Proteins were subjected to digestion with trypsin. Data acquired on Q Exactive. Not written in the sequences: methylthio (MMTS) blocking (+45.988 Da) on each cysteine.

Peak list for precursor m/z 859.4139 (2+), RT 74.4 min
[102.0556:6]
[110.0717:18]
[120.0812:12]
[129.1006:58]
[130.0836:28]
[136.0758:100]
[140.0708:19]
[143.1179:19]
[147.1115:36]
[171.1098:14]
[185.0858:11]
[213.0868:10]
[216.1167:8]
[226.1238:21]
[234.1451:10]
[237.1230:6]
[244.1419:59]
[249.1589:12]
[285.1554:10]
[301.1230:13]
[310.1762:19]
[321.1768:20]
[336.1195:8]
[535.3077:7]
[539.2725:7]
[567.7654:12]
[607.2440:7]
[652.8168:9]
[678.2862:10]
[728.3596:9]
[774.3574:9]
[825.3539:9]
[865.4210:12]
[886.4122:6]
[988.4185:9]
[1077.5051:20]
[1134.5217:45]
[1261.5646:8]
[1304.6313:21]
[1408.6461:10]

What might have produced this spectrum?
GLNEGLGPDHAEAFYK (0.99)

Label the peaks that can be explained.
- y1, 147.11
- y2, 310.18
- y6, 728.36
- y7, 865.42
- y9, 1077.51
- y10, 1134.52
- y10++, 567.77
- y12, 1304.63
- y12++, 652.82
- y14++, 774.36
- b2, 171.11
- b3, 285.16
- b13, 1261.56
- b14, 1408.65
- y1-H2O, 129.10
- a2, 143.12
- PD internal, 213.09
- E immonium, 102.06
- H immonium, 110.07
- F immonium, 120.08
- Y immonium, 136.08

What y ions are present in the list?
y1, y2, y6, y7, y9, y10, y12 and y14.

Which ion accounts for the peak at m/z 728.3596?
That peak, m/z 728.3596, is y6: the last 6 residues (AEAFYK), charge 1+.